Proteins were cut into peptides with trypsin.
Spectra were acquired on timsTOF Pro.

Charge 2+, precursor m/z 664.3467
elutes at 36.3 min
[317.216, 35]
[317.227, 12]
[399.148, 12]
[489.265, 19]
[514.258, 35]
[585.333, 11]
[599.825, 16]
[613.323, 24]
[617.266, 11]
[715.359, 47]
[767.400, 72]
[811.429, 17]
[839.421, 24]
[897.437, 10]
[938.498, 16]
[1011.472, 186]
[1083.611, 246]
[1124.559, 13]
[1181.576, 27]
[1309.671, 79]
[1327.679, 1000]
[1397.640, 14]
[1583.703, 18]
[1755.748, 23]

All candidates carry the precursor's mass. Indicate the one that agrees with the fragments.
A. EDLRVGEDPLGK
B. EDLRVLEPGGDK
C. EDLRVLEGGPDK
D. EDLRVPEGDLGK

The answer is D. Number of matched b and y ions: 9 for A, 6 for B, 6 for C and 11 for D.

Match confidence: 0.99
Annotated peaks: 317.216 y3; 399.148 internal-PEGD; 489.265 y5; 514.258 b4; 585.333 a5; 599.825 y11++; 613.323 b5; 715.359 y7; 811.429 a7; 839.421 b7; 1011.472 b9; 1083.611 y10; 1124.559 b10; 1181.576 b11; 1327.679 precursor